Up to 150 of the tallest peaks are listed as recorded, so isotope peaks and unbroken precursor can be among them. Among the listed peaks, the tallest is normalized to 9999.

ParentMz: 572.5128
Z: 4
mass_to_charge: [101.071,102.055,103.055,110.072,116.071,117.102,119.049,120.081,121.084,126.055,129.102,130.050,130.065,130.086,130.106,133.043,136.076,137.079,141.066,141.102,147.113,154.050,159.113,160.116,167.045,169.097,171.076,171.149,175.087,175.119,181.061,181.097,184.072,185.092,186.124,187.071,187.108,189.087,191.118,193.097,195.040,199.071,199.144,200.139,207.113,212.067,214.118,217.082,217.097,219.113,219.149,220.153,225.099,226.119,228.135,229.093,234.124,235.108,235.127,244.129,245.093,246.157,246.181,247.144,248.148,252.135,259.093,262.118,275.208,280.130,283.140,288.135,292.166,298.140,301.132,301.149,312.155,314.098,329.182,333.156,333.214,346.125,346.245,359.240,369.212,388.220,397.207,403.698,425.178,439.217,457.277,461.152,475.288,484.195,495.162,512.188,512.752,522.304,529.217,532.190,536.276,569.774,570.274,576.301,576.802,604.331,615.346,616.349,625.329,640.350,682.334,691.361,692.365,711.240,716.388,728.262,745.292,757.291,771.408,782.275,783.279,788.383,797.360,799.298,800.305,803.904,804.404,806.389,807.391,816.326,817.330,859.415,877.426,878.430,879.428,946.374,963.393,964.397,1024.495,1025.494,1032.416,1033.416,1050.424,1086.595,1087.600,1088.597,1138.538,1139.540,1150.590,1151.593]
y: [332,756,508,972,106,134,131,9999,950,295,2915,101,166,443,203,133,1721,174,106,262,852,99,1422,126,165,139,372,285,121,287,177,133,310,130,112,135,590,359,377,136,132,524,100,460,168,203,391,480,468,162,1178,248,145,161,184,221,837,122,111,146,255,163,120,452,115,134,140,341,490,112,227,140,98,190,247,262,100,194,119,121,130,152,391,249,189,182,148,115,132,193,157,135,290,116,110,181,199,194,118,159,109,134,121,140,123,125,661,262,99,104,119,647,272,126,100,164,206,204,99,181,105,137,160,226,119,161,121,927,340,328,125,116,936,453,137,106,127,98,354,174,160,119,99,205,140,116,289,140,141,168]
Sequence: NNYHSEAFSVNFADSEEAKK (almost certain)
PTMs: none | Monoisotopic mass: 2286.0189 Da | Error: +1.4 ppm | Matched intensity: 73% | Neutral mass: 2286.022 Da
Assigned peaks: y1 = 147.113 | y2 = 275.208 | y3 = 346.245 | y4 = 475.288 | y5 = 604.331 | y6 = 691.361 | y7 = 806.389 | y7 2+ = 403.698 | y8 = 877.426 | y8 2+ = 439.217 | y9 = 1024.495 | y9 2+ = 512.752 | y10 = 1138.538 | y10 2+ = 569.774 | b2 = 229.093 | b4 = 529.217 | b6 = 745.292 | b7 = 816.326 | b8 = 963.393 | b9 = 1050.424 | y1-H2O = 129.102 | y1-NH3 = 130.086 | y4-H2O = 457.277 | y7-H2O = 788.383 | y8-H2O = 859.415 | b2-NH3 = 212.067 | b4-NH3 = 512.188 | b6-NH3 = 728.262 | b7-NH3 = 799.298 | b8-NH3 = 946.374 | b9-H2O = 1032.416 | int. SV-CO = 159.113 | int. SV-H2O = 169.097 | int. VN-CO = 186.124 | int. AD = 187.071 | int. SV = 187.108 | int. SE-CO = 189.087 | int. AF-CO = 191.118 | int. SE-H2O = 199.071 | int. AK = 200.139 | int. FS-CO = 207.113 | int. VN = 214.118 | int. SE = 217.082 | int. FS-H2O = 217.097 | int. AF = 219.113 | int. HS = 225.099 | int. NF-CO = 234.124 | int. FS = 235.108 | int. EE = 259.093 | int. NF = 262.118 | int. SVN-H2O = 283.140 | int. YH = 301.132 | int. SVN = 301.149 | int. EAK = 329.182 | int. NFA = 333.156 | int. SEE = 346.125 | int. HSEA = 425.178 | int. DSEE = 461.152 | immonium E = 102.055 | immonium H = 110.072 | immonium F = 120.081 | immonium Y = 136.076 | immonium F isotope = 121.084 | immonium Y isotope = 137.079 | int. SV-CO isotope = 160.116 | int. NF-CO isotope = 235.127 | y10 2+ isotope = 570.274 | y6 isotope = 692.365 | b7-NH3 isotope = 800.305 | y7 isotope = 807.391 | b7 isotope = 817.330 | y8 isotope = 878.430 | y8 2nd isotope = 879.428 | b8 isotope = 964.397 | y9 isotope = 1025.494 | b9-H2O isotope = 1033.416 | y10 isotope = 1139.540

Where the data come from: Sample species: Rattus norvegicus. The proteins underwent trypsin digestion.